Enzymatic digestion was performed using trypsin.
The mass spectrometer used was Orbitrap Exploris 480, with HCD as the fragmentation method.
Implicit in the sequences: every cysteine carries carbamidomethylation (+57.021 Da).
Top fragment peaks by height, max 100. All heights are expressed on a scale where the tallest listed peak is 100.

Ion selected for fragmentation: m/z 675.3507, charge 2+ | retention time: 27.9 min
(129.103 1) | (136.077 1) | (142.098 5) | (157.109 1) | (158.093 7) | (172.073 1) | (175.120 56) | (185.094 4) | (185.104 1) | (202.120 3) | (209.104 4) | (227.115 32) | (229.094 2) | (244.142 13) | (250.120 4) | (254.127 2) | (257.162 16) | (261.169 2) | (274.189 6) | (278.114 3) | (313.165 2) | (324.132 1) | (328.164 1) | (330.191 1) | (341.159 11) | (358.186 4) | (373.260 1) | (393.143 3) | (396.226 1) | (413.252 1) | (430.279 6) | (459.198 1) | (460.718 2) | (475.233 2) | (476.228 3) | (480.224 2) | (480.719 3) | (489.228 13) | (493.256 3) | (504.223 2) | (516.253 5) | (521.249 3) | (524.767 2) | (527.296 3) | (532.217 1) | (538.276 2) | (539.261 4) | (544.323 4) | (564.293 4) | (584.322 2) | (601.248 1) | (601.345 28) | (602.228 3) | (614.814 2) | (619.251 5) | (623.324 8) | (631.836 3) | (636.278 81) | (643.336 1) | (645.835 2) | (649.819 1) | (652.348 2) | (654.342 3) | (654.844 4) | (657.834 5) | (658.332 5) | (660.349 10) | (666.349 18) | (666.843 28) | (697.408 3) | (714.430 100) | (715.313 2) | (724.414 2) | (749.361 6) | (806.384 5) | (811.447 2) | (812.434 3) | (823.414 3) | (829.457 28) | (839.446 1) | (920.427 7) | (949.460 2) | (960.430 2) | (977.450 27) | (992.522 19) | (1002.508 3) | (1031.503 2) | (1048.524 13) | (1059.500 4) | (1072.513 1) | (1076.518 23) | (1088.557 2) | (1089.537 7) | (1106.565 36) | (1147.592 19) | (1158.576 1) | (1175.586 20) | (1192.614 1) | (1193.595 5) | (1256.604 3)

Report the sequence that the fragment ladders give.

Given a precursor m/z of 675.3507 and a charge of 2+, the neutral mass equals 1348.687 Da.

y-ion series, C-terminus onward, starting at 19.018 (water plus a proton):
y1 175.120: +156.102 = R
y2 274.189: +99.069 = V
y3 373.260: +99.071 = V
y4 430.279: +57.019 = G
y5 544.323: +114.044 = N
y6 601.345: +57.022 = G
y7 714.430: +113.085 = L/I
y8 829.457: +115.027 = D
y9 992.522: +163.065 = Y
y10 1106.565: +114.043 = N
MH+ minus the last y ion: 243.13 = a gap consistent with D + K, or R + S

b-ion ladder, read starting at the N-terminus, from a single proton (1.007):
b2 244.142: +243.135 = a gap consistent with D + K, or R + S
b3 358.186: +114.044 = N
b4 521.249: +163.063 = Y
b5 636.278: +115.029 = D
b6 749.361: +113.083 = L/I
b7 806.384: +57.023 = G
b8 920.427: +114.043 = N
b9 977.450: +57.023 = G
b10 1076.518: +99.068 = V
b11 1175.586: +99.068 = V
End of the b ladder to MH+ - H2O: 156.10 = R

These steps get as far as <243.135>NYDLGNGVVR, leaving the gaps open. Leu and Ile weigh the same, so both are written L.

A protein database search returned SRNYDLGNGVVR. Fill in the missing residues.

243.135 = SR (calculated 243.133)
Its calculated mass is 1348.685 Da, and the precursor gives 1348.687.

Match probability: 0.99
Fragment assignments: immonium Y = 136.077; y1-H2O = 157.109; y1-NH3 = 158.093; GN internal = 172.073; y1 = 175.120; b2-NH3 = 227.115; GNG internal = 229.094; b2 = 244.142; NY-CO internal = 250.120; y2-NH3 = 257.162; y2 = 274.189; NY internal = 278.114; GNGV internal = 328.164; a3 = 330.191; b3-NH3 = 341.159; b3 = 358.186; y3 = 373.260; NYD internal = 393.143; y4-NH3 = 413.252; y4 = 430.279; b8++ = 460.718; b9-H2O++ = 480.224; b9-NH3++ = 480.719; b9++ = 489.228; a4 = 493.256; b4-NH3 = 504.223; b4 = 521.249; y5-NH3 = 527.296; y5 = 544.323; y6-NH3 = 584.322; y6 = 601.345; b5-NH3 = 619.251; y11-NH3++ = 623.324; y11++ = 631.836; b5 = 636.278; parent-H2O++ = 666.349; parent-NH3++ = 666.843; y7-NH3 = 697.408; y7 = 714.430; b6 = 749.361; b7 = 806.384; y8-H2O = 811.447; y8-NH3 = 812.434; y8 = 829.457; b8 = 920.427; a9 = 949.460; b9-NH3 = 960.430; b9 = 977.450; y9 = 992.522; a10 = 1048.524; b10-NH3 = 1059.500; b10 = 1076.518; y10-H2O = 1088.557; y10-NH3 = 1089.537; y10 = 1106.565; a11 = 1147.592; b11 = 1175.586